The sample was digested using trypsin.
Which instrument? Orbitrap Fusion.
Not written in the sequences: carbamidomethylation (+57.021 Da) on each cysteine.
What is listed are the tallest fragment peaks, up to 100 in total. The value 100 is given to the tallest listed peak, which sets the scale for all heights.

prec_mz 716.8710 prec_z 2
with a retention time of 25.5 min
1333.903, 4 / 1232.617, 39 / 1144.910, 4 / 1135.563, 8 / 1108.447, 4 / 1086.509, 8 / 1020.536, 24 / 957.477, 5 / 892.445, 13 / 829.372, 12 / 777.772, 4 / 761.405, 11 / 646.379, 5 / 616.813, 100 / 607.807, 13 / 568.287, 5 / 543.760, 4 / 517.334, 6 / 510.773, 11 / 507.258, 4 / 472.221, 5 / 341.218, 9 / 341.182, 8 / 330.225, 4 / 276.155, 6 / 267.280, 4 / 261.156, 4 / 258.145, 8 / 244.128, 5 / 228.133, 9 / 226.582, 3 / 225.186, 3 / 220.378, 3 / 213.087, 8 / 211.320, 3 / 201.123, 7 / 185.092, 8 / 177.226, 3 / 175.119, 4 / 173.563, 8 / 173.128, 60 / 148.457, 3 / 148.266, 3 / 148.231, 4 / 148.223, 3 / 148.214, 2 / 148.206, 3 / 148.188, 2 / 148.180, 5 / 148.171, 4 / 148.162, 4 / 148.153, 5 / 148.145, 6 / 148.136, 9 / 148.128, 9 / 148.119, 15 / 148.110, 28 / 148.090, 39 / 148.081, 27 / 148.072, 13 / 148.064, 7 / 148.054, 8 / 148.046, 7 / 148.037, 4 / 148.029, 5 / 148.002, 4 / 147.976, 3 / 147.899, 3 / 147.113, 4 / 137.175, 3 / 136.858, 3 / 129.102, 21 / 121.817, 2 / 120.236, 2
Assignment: TVPDKMDEIKEK
Match confidence: 99%
Modifications: none
Molecular formula: C61H105N15O22S
Theoretical neutral mass: 1431.7279 Da
Matched intensity: 52%
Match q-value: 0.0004
Order taken from the database: T1-V2, I9-K10
Peak annotations:
mz,ion
129.102,y1-H2O
147.113,y1
173.128,a2
185.092,int(PD-CO)
201.123,b2
213.087,int(PD)
244.128,int(DK)
258.145,y2-H2O
276.155,y2
341.182,int(PDK)
472.221,int(PDKM)
510.773,y8²⁺
517.334,y4
568.287,y9²⁺
607.807,y10-H2O²⁺
616.813,y10²⁺
646.379,y5
761.405,y6
892.445,y7
1020.536,y8
1135.563,y9
1232.617,y10